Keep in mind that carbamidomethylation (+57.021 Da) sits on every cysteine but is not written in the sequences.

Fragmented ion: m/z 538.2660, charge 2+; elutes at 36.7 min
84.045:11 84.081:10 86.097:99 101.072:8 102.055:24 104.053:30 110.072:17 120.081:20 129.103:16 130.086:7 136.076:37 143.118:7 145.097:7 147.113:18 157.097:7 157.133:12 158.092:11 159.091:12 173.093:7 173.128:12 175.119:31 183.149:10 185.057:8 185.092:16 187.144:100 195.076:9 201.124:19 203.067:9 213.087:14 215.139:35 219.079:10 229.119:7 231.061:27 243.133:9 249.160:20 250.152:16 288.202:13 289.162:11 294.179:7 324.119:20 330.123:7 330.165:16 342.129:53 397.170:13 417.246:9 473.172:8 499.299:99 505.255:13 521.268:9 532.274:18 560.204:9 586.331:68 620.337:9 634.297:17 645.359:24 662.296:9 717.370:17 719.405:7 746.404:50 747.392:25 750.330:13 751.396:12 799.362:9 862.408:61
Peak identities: 175.12 y1+ +R; 288.20 y2+ +I; 417.25 y3+ +E; 532.27 y4+ +D; 645.36 y5+ +L; 746.40 y6+ +T; 231.06 b2+ +DD; 158.09 y1-NH3+; 203.07 a2+; 330.17 int. TLD; 84.05 imm(E-H2O); 86.10 imm(L/I); 102.06 imm(E)
Proposed sequence: DDVTLDEIR [99%]
Modified residues: none
Formula: C44H74N12O19
Calculated monoisotopic mass: 1074.5193 Da
Precursor error: -1.7 ppm
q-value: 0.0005
Organism: Psylliodes chrysocephalus
Measured neutral mass: 1074.517 Da
Order taken from the database: none

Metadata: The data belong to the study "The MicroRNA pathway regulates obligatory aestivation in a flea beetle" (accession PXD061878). Material from Psylliodes chrysocephalus was analysed. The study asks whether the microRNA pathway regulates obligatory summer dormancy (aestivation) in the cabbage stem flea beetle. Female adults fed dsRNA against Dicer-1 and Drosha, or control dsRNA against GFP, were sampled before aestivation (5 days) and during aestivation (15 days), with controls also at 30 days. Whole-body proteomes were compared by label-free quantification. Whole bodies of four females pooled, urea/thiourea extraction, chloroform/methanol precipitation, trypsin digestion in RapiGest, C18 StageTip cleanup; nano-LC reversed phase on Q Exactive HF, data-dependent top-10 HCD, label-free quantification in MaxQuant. Recorded for this sample: material: whole body, adult females (pool of 4). The sample was digested using trypsin. Dissociation method: HCD.